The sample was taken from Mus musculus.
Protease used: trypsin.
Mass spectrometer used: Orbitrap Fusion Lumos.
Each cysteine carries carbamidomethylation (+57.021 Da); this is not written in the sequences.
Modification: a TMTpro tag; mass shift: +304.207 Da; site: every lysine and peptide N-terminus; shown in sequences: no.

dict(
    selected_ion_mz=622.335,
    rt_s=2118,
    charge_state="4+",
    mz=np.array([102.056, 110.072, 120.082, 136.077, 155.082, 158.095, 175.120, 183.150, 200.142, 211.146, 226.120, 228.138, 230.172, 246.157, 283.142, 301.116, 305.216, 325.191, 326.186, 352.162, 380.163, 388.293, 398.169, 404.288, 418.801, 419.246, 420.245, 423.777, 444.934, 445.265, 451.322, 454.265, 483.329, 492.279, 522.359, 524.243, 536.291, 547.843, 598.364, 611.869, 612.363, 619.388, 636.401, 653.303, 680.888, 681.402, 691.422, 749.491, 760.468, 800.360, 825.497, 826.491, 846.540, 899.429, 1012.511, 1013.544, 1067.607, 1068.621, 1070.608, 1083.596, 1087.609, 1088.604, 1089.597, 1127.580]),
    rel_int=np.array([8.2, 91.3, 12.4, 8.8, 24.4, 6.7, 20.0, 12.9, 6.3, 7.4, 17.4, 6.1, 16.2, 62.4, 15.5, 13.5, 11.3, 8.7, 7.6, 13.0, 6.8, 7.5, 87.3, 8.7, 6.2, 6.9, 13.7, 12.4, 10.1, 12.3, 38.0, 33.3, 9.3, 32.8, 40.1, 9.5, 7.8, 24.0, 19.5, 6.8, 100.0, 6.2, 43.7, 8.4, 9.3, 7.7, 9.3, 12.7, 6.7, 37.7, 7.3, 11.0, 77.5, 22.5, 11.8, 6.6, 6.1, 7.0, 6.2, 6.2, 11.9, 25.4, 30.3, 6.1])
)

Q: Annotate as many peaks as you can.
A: 175.120 = y1, 246.157 = y2, 524.243 = y4, 800.360 = y6, 899.429 = y7, 1012.511 = y8, 404.288 = b1, 418.801 = b2²⁺, 547.843 = b4²⁺, 612.363 = b5²⁺, 680.888 = b6²⁺, 454.265 = b6³⁺, 492.279 = b7³⁺, 158.095 = y1-NH3, 200.142 = internal NL-CO, 228.138 = internal NL, 102.056 = immonium E, 110.072 = immonium H, 120.082 = immonium F, 136.077 = immonium Y, 305.216 = tag ion

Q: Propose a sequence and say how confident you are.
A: VKEEEHNLVFEYDAR (firm, 99%)

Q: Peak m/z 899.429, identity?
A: At m/z 899.429: y7, corresponding to the last 7 residues (VFEYDAR), charge 1+.